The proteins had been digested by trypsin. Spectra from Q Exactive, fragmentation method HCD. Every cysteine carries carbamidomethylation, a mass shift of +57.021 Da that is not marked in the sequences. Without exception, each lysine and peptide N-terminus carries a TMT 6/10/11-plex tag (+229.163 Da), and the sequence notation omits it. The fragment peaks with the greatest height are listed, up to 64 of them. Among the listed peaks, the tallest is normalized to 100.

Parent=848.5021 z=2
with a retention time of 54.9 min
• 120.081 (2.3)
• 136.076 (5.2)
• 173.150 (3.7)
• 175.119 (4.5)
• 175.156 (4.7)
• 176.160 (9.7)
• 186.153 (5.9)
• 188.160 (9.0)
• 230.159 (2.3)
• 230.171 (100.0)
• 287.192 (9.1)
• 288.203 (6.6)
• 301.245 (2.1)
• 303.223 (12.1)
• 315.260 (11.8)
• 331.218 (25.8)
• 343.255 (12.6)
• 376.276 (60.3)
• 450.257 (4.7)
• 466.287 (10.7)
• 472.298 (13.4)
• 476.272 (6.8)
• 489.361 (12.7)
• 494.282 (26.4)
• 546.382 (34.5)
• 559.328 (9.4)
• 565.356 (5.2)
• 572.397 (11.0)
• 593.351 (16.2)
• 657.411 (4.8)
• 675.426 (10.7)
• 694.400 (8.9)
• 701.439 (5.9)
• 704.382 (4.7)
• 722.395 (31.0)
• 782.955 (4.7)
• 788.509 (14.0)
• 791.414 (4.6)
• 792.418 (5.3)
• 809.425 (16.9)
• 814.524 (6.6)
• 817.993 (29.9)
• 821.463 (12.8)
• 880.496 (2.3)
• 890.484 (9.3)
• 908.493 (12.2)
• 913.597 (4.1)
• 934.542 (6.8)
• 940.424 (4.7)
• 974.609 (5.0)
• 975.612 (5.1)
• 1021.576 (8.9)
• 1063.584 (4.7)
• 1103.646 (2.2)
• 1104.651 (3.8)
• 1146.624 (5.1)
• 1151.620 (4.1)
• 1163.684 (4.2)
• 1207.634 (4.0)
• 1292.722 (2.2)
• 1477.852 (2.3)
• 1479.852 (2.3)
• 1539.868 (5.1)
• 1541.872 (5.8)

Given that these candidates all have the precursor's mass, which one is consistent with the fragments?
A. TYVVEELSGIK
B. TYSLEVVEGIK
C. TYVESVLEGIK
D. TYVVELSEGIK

The answer is C. The b and y ions that match come to 10 for A, 9 for B, 15 for C and 12 for D.

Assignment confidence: 0.99
Peak annotations: 136.076 -> immonium Y, 230.171 -> intact tag, 303.223 -> a1, 331.218 -> b1, 376.276 -> y1, 466.287 -> a2, 476.272 -> b2-H2O, 489.361 -> y2, 494.282 -> b2, 546.382 -> y3, 565.356 -> a3, 593.351 -> b3, 657.411 -> y4-H2O, 675.426 -> y4, 694.400 -> a4, 704.382 -> b4-H2O, 722.395 -> b4, 788.509 -> y5, 791.414 -> b5-H2O, 809.425 -> b5, 880.496 -> a6, 890.484 -> b6-H2O, 908.493 -> b6, 974.609 -> y7, 975.612 -> y7 isotope, 1021.576 -> b7, 1103.646 -> y8, 1207.634 -> b9